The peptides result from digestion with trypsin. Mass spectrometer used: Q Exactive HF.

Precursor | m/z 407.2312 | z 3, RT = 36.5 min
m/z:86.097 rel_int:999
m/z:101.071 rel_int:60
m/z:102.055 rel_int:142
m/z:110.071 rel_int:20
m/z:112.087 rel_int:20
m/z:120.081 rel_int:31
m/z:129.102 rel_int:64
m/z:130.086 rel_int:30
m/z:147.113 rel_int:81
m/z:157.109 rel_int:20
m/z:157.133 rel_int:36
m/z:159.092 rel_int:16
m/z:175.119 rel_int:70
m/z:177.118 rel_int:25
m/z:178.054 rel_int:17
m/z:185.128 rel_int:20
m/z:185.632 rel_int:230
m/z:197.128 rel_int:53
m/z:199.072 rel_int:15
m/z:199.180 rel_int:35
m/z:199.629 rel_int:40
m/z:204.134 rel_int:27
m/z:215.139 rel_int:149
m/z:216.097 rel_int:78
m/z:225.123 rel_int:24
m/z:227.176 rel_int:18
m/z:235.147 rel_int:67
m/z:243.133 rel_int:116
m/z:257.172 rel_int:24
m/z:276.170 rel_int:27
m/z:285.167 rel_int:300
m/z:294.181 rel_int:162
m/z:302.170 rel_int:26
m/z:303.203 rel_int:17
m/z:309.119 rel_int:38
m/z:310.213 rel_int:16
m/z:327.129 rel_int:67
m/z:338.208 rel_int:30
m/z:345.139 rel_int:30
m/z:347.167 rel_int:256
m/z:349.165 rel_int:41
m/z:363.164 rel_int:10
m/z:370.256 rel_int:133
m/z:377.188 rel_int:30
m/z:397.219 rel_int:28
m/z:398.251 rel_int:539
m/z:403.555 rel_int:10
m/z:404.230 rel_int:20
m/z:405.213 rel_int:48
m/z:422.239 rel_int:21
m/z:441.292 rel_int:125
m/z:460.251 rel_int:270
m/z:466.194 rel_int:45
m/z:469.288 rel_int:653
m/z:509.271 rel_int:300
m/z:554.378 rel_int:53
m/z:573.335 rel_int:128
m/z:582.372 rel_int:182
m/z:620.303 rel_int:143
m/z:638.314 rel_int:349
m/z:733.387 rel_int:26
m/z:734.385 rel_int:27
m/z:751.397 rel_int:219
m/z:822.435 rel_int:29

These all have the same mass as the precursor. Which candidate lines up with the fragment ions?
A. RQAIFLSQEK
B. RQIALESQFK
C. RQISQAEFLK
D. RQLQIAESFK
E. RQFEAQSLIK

B
Number of matched b and y ions: 5 for A, 13 for B, 6 for C, 6 for D and 2 for E.

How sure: 0.99
Annotated peaks: 86.097: imm L/I, 469.288: b4, 398.251: b3, 638.314: y5, 509.271: y4, 285.167: b2, 751.397: y6, 582.372: b5, 294.181: y2, 215.139: LE-CO internal, 620.303: y5-H2O, 102.055: imm E, 370.256: a3, 441.292: a4, 243.133: LE internal, 147.113: y1, 216.097: SQ internal, 235.147: b4(2+), 327.129: ESQ-H2O internal, 129.102: y1-H2O, 101.071: imm Q, 554.378: a5, 405.213: y3-NH3, 199.629: b3(2+), 157.133: IA-CO internal, 120.081: imm F, 345.139: ESQ internal, 130.086: y1-NH3, 822.435: y7, 276.170: y2-H2O, 733.387: y6-H2O, 225.123: LE-H2O internal, 257.172: a2, 422.239: y3, 404.230: y3-H2O, 112.087: imm R-NH3, 185.128: IA internal, 363.164: SQF internal